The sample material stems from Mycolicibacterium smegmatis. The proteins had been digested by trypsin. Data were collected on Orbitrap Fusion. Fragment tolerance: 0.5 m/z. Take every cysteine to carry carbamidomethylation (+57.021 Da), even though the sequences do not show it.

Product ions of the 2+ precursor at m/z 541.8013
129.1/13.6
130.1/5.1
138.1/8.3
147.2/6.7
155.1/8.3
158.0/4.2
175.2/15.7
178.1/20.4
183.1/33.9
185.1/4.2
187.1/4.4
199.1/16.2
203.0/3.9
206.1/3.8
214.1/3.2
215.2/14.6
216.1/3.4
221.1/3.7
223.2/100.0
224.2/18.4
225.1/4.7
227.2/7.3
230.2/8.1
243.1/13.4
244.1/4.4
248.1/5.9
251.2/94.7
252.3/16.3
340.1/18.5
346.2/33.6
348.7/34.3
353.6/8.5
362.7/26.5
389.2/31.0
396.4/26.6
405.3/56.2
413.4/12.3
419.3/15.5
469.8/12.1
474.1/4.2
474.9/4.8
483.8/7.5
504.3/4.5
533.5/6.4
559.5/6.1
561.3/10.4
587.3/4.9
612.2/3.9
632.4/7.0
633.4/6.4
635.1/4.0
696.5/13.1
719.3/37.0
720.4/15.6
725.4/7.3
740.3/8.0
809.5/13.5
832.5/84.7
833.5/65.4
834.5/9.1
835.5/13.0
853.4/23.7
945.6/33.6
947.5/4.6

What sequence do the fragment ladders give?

Neutral mass 1081.588 Da (precursor m/z 541.8013, 2+).

y ladder as read from the C-terminus, with water plus a proton (19.018) as the base:
y1 175.2: +156.2 = R
y3 389.2: +214.0 = a gap, perhaps D + V, or L/I + T
y5 561.3: +172.1 = a gap, perhaps A + T, or D + G
y6 632.4: +71.1 = A
y7 719.3: +86.9 = S
y8 832.5: +113.2 = L/I
y9 945.6: +113.1 = L/I
End of the y ladder to MH+: 137.0 = H

Putting the steps together: HLLSA{172.1}{214.0}R. This is not a full sequence. Mass does not tell L from I, so L stands for either.

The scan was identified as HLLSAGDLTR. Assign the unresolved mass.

172.1: GD, 172.048 by calculation
214.0: LT, 214.132 by calculation
Its calculated mass is 1081.588 Da, and the precursor gives 1081.588.

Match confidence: 99%
Fragment matches: y1 (175.2); y3 (389.2); y5 (561.3); y6 (632.4); y7 (719.3); y8 (832.5); y9 (945.6); b2 (251.2); y1-NH3 (158.0); b3-H2O (346.2); a2 (223.2); y7 13C (720.4)